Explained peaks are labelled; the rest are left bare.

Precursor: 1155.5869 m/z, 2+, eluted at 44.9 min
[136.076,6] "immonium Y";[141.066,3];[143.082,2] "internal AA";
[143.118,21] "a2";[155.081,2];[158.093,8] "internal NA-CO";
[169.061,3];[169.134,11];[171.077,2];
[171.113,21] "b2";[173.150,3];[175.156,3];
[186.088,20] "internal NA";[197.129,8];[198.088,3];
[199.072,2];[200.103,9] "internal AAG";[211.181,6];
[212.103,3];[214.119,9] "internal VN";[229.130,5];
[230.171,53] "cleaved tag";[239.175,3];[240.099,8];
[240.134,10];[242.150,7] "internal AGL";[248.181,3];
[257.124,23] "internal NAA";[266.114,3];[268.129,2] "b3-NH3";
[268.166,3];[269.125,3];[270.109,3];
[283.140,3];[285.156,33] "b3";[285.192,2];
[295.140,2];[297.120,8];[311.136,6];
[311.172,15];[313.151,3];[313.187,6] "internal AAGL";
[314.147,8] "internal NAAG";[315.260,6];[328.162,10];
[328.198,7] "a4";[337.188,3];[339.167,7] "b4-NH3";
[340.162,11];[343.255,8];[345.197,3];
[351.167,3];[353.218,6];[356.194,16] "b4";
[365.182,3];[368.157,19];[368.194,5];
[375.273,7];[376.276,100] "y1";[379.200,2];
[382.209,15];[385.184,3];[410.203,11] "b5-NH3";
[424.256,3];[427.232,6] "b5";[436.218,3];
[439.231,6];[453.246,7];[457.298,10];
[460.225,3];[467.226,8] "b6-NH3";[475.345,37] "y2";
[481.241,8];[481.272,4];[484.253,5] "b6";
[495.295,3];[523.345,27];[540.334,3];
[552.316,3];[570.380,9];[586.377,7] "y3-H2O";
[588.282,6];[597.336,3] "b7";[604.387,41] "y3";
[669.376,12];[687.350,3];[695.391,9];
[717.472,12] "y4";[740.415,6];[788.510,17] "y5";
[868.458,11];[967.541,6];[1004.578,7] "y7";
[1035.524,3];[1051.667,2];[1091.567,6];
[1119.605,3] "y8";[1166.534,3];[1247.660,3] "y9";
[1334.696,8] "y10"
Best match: AVNAAGLSEYSQDSEAIEVK[+229.1629]
Chance of being right: 99%
Next best: none close
Modifications: a TMT 6/10/11-plex tag on K20 | Chemical formula: C96[13C]4H161N24[15N]O37 | Intensity explained: 57% | Protein match: Myomesin-1 (Myom1, Q62234) | Protein's organism: Mus musculus | Residues the ladder does not order: A1-V2, S8-Y10, S14-E15

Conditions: The sample material stems from Mus musculus. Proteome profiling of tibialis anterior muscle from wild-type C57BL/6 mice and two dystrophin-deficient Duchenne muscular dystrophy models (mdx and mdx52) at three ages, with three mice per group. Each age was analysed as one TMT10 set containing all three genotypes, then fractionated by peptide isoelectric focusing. Experimental condition: strain: C57BL/6 background; material: tibialis anterior muscle; health: mixed: healthy and Duchenne muscular dystrophy models; multiplexed genotypes: wild type, mdx, mdx52 (3 mice each); fraction: IEF fraction 21. The protein sample was treated with trypsin for digestion. The instrument in this experiment was Q Exactive; ions were fragmented by HCD.